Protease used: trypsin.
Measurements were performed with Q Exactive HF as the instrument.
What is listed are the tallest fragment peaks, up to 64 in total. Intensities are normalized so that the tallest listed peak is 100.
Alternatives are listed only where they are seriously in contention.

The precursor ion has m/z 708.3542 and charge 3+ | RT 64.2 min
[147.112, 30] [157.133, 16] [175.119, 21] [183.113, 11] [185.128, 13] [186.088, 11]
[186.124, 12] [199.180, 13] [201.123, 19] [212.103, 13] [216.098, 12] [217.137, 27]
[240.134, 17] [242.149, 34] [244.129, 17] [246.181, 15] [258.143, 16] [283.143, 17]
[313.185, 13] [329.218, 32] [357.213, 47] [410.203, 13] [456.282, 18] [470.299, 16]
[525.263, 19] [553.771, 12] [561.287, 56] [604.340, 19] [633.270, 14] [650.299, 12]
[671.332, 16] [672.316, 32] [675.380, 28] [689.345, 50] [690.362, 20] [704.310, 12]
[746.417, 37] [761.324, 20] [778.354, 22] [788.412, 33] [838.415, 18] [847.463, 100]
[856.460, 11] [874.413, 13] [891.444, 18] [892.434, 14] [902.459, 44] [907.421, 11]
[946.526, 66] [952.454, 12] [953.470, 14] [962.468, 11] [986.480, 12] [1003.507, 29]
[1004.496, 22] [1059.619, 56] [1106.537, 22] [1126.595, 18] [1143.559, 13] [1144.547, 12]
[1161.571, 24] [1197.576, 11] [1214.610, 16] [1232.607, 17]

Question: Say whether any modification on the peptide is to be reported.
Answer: Modifications to report: none.

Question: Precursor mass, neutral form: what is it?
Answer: Computed: 2122.041 Da. Method: (m/z − 1.00728) × 3.

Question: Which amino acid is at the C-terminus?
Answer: K (lysine).

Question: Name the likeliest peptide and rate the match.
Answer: AGIANMYGIAGTTNVQGEEVK
How sure: confident, 99%

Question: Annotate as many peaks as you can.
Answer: 147.112: y1; 157.133: internal IA-CO; 185.128: internal IA; 186.088: internal AN; 216.098: internal TN; 242.149: b3; 246.181: y2; 313.185: b4; 357.213: y3-H2O; 410.203: b5-NH3; 561.287: y5; 671.332: y6-H2O; 672.316: y6-NH3; 689.345: y6; 704.310: b7-NH3; 761.324: b8-NH3; 778.354: b8; 788.412: y7; 874.413: b9-NH3; 891.444: b9; 902.459: y8; 962.468: b10; 986.480: y9-NH3; 1003.507: y9; 1143.559: y11-H2O; 1144.547: y11-NH3; 1161.571: y11; 1232.607: y12
Looks chimeric with: LSGVLVTAAASTVAR, charge 2, m/z 708.41; its peaks: 175.119: y1; 201.123: b2; 258.143: b3; 470.299: b5; 604.340: y6; 675.380: y7; 746.417: y8; 847.463: y9; 946.526: y10; 1059.619: y11